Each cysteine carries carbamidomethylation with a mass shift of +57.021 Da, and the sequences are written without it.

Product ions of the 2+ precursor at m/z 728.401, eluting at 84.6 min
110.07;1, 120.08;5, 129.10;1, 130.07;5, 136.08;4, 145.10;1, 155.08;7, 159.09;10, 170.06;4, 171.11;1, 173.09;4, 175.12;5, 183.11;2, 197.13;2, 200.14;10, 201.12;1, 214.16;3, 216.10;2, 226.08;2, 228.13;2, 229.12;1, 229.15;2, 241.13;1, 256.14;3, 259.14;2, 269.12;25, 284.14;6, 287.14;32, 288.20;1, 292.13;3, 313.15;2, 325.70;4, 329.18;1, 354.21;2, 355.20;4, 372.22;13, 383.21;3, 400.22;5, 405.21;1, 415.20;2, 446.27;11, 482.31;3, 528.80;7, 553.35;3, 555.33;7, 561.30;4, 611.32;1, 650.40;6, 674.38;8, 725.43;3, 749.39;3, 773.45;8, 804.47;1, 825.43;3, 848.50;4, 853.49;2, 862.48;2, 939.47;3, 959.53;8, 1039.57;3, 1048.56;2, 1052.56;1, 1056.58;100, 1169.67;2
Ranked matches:
  ATNIPWVLDSAIR | 0.99
Molecular formula: C66H106N18O19
Calculated mass: 1454.7882 Da
Ions assigned:
y1+	175.12
y2+	288.20
y4+	446.27
y5+	561.30
y6+	674.38
y7+	773.45
y8+	959.53
y9+	1056.58
y9++	528.80
y10+	1169.67
b2+	173.09
b3+	287.14
b4+	400.22
y6-NH3++	329.18
y9-NH3+	1039.57
b2-H2O+	155.08
b3-H2O+	269.12
a2+	145.10
a3+	259.14
a4+	372.22
internal-NI-CO	200.14
internal-LD-CO	201.12
internal-TN	216.10
internal-NI	228.13
internal-LD	229.12
internal-PW-CO	256.14
internal-PW	284.14
internal-PWV	383.21
internal-PWVLD	611.32
Imm-W	159.09

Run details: Sample from Homo sapiens. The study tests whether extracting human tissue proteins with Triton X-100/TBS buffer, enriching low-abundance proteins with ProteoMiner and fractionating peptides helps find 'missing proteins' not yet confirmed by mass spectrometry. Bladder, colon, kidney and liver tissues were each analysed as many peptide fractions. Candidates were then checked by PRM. The sample: material: kidney tissue; method: LC-MS/MS, Q Exactive HF. The peptide ions were fragmented by HCD.